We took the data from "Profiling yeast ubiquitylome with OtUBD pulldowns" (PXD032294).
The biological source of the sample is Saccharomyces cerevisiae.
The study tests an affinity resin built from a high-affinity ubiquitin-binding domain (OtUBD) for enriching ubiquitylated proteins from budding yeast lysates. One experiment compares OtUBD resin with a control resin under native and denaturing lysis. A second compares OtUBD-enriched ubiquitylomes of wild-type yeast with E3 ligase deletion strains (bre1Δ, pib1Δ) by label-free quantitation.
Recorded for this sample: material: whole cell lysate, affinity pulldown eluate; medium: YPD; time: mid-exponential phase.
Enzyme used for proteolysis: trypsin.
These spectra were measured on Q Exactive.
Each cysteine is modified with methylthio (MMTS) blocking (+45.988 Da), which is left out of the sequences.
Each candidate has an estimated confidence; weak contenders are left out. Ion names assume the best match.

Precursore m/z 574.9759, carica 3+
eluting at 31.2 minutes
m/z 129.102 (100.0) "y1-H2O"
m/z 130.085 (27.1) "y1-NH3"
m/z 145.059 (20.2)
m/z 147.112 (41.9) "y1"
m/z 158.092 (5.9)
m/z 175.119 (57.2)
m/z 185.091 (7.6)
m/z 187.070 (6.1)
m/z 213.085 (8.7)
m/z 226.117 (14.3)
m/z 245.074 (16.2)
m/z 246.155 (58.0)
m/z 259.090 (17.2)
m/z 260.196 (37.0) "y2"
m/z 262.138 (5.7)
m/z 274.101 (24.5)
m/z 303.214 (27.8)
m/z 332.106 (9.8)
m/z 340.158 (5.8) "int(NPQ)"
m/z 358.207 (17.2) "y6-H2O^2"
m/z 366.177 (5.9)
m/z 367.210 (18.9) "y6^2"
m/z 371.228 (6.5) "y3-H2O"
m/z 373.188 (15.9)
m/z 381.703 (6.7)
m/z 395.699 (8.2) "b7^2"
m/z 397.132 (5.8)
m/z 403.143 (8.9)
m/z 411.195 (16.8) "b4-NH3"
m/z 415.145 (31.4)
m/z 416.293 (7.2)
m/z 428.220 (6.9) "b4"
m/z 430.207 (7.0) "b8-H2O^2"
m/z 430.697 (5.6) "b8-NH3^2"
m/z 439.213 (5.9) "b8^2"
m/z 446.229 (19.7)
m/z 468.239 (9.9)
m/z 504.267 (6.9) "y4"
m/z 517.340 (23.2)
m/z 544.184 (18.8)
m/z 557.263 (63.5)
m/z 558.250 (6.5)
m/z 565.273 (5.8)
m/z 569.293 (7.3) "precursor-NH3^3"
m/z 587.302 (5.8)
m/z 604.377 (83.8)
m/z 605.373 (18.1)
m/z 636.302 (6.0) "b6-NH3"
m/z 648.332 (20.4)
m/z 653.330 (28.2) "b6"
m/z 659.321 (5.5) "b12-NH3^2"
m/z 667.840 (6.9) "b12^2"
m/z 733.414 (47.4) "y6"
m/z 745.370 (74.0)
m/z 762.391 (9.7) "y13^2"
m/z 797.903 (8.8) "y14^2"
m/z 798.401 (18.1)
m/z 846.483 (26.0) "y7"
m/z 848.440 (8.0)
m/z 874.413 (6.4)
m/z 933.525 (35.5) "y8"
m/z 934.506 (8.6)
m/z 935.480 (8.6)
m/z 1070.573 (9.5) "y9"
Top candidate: KANNPQHSITKDEIK - 99%
Formula: C73H123N23O25 | Calculated monoisotopic mass: 1721.9060 Da | Precursor mass error: -0.1 ppm | Bond coverage: 11 of 14 | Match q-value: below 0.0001 | From protein: NADPH dehydrogenase 2 (OYE2, Q03558) | Protein positions: 154-168 | Precursor neutral mass: 1721.906 Da | Order taken from the database: P5-Q6, T10-K11
Likely co-fragmented peptide: SGEEPSEAVDK (2+), giving 145.059: b2, 262.138: y2, 274.101: b3, 403.143: b4, 745.370: y7, 874.413: y8